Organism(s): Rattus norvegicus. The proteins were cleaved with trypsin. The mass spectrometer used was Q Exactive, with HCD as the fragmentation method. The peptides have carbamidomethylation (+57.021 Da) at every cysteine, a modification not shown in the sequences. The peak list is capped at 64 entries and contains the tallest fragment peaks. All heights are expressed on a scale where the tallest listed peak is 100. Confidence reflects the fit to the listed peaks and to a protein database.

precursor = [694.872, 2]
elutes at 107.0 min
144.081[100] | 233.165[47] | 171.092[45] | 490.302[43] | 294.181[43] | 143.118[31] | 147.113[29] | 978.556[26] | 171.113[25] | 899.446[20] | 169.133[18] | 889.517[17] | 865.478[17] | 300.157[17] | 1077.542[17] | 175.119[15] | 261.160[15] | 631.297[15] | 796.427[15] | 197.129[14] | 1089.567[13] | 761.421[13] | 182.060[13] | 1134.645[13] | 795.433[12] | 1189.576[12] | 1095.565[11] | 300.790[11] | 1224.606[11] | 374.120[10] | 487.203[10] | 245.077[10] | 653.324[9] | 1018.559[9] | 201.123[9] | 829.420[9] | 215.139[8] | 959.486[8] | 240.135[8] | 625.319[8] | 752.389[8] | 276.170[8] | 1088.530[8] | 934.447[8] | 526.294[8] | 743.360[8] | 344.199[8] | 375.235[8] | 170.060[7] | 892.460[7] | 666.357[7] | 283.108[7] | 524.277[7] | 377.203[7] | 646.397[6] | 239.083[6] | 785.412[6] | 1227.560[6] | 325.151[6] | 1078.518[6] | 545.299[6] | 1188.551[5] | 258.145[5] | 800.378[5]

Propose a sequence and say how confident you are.
  GLEAEKDGVPVFK (confident, 99%)

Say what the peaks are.
y1 147.113, y2 294.181, y4 490.302, y6 646.397, y7 761.421, y8 889.517, y9 1018.559, y10 2+ 545.299, y12 2+ 666.357, b2 171.113, b3 300.157, b7 743.360, b8 800.378, b9 899.446, b11 1095.565, y2-H2O 276.170, b11-H2O 1077.542, a2 143.118, internal PVF 344.199

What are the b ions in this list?
b2, b3, b7, b8, b9 and b11.

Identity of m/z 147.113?
m/z: 147.113 | Ion: y1 | Description: the last residue (K), charge 1+

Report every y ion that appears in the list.
y1, y2, y4, y6, y7, y8, y9, y10 and y12.

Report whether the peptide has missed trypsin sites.
The sequence shows 1: after K6.